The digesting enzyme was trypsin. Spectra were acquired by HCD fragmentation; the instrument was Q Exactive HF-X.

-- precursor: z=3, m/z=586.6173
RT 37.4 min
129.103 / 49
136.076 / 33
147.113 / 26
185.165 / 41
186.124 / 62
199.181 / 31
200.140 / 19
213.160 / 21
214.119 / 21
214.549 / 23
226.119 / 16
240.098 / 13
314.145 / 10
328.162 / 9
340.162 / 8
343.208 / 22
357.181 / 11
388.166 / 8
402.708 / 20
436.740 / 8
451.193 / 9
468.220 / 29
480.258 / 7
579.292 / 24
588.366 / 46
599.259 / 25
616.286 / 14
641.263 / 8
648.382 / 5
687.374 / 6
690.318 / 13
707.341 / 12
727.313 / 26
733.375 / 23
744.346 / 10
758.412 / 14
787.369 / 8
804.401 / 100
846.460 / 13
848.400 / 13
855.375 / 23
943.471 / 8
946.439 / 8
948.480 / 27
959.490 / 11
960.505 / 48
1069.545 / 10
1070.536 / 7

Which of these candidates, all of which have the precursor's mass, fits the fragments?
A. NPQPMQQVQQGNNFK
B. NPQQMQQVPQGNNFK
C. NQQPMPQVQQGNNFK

NPQQMQQVPQGNNFK (B).

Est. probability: 99%
Fragment ions:
ion	m/z
y1-H2O	129.103
y1	147.113
b3	340.162
QQM internal	388.166
y7++	402.708
b4-NH3	451.193
b4	468.220
y5	579.292
b5	599.259
y6-NH3	690.318
y6	707.341
b6	727.313
y7-NH3	787.369
y7	804.401
b7	855.375